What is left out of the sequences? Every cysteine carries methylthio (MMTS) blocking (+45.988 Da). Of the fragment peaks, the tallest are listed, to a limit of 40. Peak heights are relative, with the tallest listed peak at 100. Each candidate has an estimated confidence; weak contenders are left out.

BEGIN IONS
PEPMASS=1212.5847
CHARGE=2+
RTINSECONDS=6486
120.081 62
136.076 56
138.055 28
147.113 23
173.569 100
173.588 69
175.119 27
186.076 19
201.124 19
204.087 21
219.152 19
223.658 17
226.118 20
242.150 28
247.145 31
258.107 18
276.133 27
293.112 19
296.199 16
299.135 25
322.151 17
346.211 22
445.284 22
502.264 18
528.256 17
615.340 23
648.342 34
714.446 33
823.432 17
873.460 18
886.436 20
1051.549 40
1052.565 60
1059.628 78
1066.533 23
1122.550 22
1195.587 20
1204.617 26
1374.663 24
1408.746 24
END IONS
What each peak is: 147.113 -> y1 +K, 346.211 -> y3 +AQ, 445.284 -> y4 +V, 714.446 -> y7 +GVI, 1059.628 -> y10 +PTF, 1408.746 -> y13 +SCL, 247.145 -> b2 +FV, 219.152 -> a2, 120.081 -> imm(F), 136.076 -> imm(Y)
Candidate: FVYEGSADFSCLPTFGVIVAQK, strong
PTMs: only the fixed ones
Chemical formula: C112H166N24O32S2
Calculated monoisotopic mass: 2423.1541 Da
Precursor error: +0.3 ppm
Share of listed intensity explained: 31%
Cleavages seen: 7 of 21
From protein: Peroxisomal multifunctional enzyme type 2 (Hsd17b4, P51660)
Organism: Mus musculus
Neutral mass: 2423.155 Da
Stretches of unproven order: F1-V2, Y3-F9, S10-L12, P13-F15, G16-I18, A20-Q21

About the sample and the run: Sample organism: Mus musculus. Sample conditions: material: lacrimal gland; strain: NOR/LtJ (NOD-derived); health: Sjögren's disease model (dry eye); time: 38 weeks of age; extract: urea lysate, S-Trap tryptic digest. Digestion was done with trypsin. Instrument and fragmentation method: Orbitrap Fusion ETD, HCD.